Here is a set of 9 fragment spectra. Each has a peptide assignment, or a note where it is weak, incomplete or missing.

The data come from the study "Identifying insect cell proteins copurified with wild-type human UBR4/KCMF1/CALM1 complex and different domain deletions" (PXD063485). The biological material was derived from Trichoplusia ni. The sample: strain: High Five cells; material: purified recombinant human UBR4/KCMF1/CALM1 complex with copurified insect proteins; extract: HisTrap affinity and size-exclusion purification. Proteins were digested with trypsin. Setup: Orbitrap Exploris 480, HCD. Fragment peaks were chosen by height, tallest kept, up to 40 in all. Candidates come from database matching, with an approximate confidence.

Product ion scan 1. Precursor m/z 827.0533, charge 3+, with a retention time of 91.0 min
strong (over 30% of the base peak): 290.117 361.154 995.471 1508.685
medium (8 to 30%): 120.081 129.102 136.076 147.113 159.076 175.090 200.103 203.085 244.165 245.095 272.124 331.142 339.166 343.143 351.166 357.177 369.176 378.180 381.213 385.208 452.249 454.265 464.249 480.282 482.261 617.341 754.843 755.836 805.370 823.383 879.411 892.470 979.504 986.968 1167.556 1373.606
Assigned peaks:
mz,ion
995.471,y19(2+)
1508.685,y14
290.117,b3
361.154,b4
129.102,y1-H2O
482.261,int. PPSSI
381.213,y3
754.843,y14(2+)
979.504,y9
1167.556,y11
331.142,int. MAQ
147.113,y1
203.085,int. AM
159.076,b2
480.282,y4
617.341,y5
385.208,int. PSSI
986.968,y19-NH3(2+)
369.176,int. PPSS
175.090,int. AM-CO
120.081,imm F
200.103,int. AQ
892.470,y8
272.124,int. PSS
343.143,b4-H2O
Best candidate: SAMAQPPSSIPEDGMSGAFHVFSK at M+1 - 0.99
Explained intensity: 73% | Protein match: Stress-activated map kinase-interacting protein 1 (LOC113494528, A0A7E5VK86) | Position in protein: 296-319

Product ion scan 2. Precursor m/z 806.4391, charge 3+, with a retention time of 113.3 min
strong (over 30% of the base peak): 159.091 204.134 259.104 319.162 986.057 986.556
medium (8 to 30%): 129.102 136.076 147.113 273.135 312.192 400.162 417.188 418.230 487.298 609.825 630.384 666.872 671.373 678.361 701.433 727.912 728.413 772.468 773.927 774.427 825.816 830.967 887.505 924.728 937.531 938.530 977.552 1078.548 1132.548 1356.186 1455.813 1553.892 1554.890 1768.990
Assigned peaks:
mz,ion
986.556,y17(2+) iso1
986.057,y17(2+)
159.091,imm W
204.134,y2
259.104,b3
319.162,y3
418.230,y4
129.102,y1-H2O
147.113,y1
312.192,int. PTL
774.427,y13(2+) iso1
136.076,imm Y
937.531,y16(2+)
977.552,y17-NH3(2+)
773.927,y13(2+)
630.384,y6
Best candidate: GSNWPTLLWYRPNSLLVVDGK at M+2 - 0.90
Explained intensity: 61% | Protein match: Gem-associated protein 5-like (LOC113507272, A0A7E5WYK4) | Position in protein: 426-446

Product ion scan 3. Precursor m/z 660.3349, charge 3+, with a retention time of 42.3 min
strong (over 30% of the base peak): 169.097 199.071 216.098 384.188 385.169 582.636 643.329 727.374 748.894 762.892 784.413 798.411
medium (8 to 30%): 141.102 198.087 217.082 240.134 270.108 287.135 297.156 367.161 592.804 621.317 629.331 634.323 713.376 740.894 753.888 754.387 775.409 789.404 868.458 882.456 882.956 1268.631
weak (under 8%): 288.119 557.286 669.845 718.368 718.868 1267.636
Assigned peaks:
mz,ion
762.892,b15(2+)
798.411,b16(2+)
727.374,b14(2+)
643.329,b12(2+)
169.097,int. PA
384.188,y4
216.098,y2
199.071,y2-NH3
634.323,b12-H2O(2+)
141.102,int. PA-CO
240.134,int. PAA
592.804,b11(2+)
198.087,y2-H2O
789.404,b16-H2O(2+)
754.387,b15-H2O(2+) iso1
753.888,b15-H2O(2+)
287.135,y3
367.161,y4-NH3
882.956,b18(2+) iso1
297.156,int. PAQ
1268.631,b12-NH3
270.108,y3-NH3
882.456,b18(2+)
718.868,b14-H2O(2+) iso1
718.368,b14-H2O(2+)
1267.636,b12-H2O
557.286,b10(2+)
Best candidate: DRIREEAAATATPAAAPAQS(-18.01) - 0.40; alternatively none of these - 0.60

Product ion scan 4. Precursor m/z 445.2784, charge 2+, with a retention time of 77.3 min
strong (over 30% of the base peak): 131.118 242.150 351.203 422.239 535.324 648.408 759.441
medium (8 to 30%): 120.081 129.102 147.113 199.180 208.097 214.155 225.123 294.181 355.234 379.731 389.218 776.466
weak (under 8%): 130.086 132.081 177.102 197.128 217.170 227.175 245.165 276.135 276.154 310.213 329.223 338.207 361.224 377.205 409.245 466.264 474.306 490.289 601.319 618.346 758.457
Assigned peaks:
mz,ion
648.408,y6
422.239,y4
242.150,b2
759.441,y7-NH3
535.324,y5
351.203,y3
147.113,y1
225.123,b2-NH3
776.466,y7
129.102,y1-H2O
294.181,y2
355.234,b3
120.081,imm F
214.155,a2
199.180,int. LI-CO
389.218,int. IAGF
227.175,int. LI
130.086,y1-NH3
338.207,b3-NH3
276.135,int. AGF
Best candidate: LQLIAGFK - 0.99
Precursor mass error: -1.2 ppm | Explained intensity: 76% | Protein match: La-related protein 1-like (LOC113508673, A0A7E5X2W4) | Position in protein: 524-531

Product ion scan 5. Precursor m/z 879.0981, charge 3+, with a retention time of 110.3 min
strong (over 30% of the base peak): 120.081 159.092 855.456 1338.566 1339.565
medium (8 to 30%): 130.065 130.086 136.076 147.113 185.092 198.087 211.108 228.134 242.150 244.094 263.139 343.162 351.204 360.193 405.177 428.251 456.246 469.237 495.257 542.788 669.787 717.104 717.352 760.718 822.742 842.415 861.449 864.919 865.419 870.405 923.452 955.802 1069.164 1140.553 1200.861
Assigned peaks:
mz,ion
1339.565,y11 iso1
1338.566,y11
120.081,imm F
855.456,b8
669.787,y11(2+)
343.162,b3
147.113,y1
456.246,b4
228.134,b2
495.257,y4
211.108,b2-NH3
130.086,y1-NH3
428.251,a4
Best candidate: VQDILQSALQSLPDQNEMESNFK at M+1 - 0.90
Explained intensity: 46% | Protein match: Mediator of RNA polymerase II transcription subunit 7 (LOC113508417, A0A7E5X246) | Position in protein: 161-183

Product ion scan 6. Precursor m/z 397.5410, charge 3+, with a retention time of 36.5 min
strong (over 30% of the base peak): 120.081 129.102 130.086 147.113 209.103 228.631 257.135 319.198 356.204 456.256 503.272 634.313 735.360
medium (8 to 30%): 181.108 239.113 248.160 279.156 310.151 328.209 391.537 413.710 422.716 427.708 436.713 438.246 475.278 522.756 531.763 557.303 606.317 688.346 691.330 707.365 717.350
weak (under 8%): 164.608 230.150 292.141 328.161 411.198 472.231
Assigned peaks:
mz,ion
503.272,b4
120.081,imm F
356.204,b3
735.360,b6
129.102,y1-H2O
634.313,b5
209.103,int. HA
319.198,y3
130.086,y1-NH3
147.113,y1
257.135,b2
228.631,y4(2+)
456.256,y4
436.713,b7(2+)
557.303,y5
717.350,b6-H2O
310.151,int. THA
475.278,a4
606.317,a5
239.113,int. TH
707.365,a6
248.160,y2
328.209,a3
391.537,parent-H2O(3+)
688.346,y6
427.708,b7-H2O(2+)
279.156,y5(2+)
181.108,int. HA-CO
522.756,b9(2+)
438.246,y4-H2O
472.231,b8(2+)
292.141,int. THA-H2O
411.198,int. THAT
230.150,y2-H2O
Best candidate: (+43.01)-GRVFMTHATK - 0.85; alternatively none of these - 0.15
Precursor mass error: -1.2 ppm | Explained intensity: 94% | Protein match: Cleavage and polyadenylation specificity factor 73 isoform X1 (LOC113501978, A0A7E5WG57) | Position in protein: 99-108

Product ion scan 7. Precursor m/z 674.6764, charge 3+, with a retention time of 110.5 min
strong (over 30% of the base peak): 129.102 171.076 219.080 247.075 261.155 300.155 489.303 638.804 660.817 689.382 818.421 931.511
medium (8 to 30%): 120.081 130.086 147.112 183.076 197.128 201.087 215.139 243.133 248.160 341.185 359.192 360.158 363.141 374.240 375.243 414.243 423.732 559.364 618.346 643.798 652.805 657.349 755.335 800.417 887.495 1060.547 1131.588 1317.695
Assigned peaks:
mz,ion
219.080,a2
247.075,b2
818.421,y7
689.382,y6
129.102,y1-H2O
300.155,int. VAE
489.303,y4
931.511,y8
1131.588,y10
618.346,y5
215.139,int. LT
248.160,y2
147.112,y1
130.086,y1-NH3
201.087,int. AE
243.133,int. EI
360.158,b3
800.417,y7-H2O
1060.547,y9
359.192,y3-NH3
1317.695,y12
183.076,int. AE-H2O
197.128,int. LT-H2O
Best candidate: DMLTGSVSVAEIEAELQTK at M+1 - 0.99
Explained intensity: 60%

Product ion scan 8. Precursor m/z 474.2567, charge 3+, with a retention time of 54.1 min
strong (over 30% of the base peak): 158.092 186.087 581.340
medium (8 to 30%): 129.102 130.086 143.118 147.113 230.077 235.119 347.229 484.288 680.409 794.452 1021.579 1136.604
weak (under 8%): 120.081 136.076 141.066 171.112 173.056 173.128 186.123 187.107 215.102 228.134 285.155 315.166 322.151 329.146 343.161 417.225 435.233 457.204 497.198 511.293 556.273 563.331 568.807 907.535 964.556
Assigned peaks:
mz,ion
158.092,a2
581.340,y5
186.087,b2
794.452,y7
230.077,int. DGG
347.229,y3
147.113,y1
235.119,int. PH
680.409,y6
143.118,int. AV-CO
129.102,y1-H2O
484.288,y4
1136.604,y11
1021.579,y10
130.086,y1-NH3
563.331,y5-H2O
228.134,int. LN
215.102,int. VD
187.107,int. VD-CO
285.155,b3
322.151,int. PHS
457.204,b5
568.807,y11(2+)
435.233,int. PHSI
329.146,int. VDGG
511.293,y10(2+)
343.161,int. AVDG
173.056,int. DG
964.556,y9
171.112,int. AV
907.535,y8
Best candidate: (+57.02)-GAVDGGLNVPHSIK - 0.70; alternatively none of these - 0.30

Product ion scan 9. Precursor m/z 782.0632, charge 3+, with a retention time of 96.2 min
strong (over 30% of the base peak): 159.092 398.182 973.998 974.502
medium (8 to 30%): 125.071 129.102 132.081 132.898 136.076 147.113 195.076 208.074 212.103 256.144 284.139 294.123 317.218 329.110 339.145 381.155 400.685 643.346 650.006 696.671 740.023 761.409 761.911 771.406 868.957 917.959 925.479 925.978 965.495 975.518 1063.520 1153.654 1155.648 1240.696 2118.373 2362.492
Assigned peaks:
mz,ion
974.502,y17(2+) iso1
159.092,imm W
973.998,y17(2+)
398.182,b3
381.155,b3-NH3
643.346,y5
256.144,int. PW-CO
129.102,y1-H2O
1240.696,y11
212.103,b2
195.076,b2-NH3
284.139,int. PW
147.113,y1
925.978,y16(2+) iso1
317.218,y3
771.406,y6
965.495,y17-NH3(2+)
136.076,imm Y
1153.654,y10
925.479,y16(2+)
761.409,y13(2+)
Best candidate: NPWPNVDSH(+57.02)SGVLLQYYGLK - 0.70; alternatively none of these - 0.30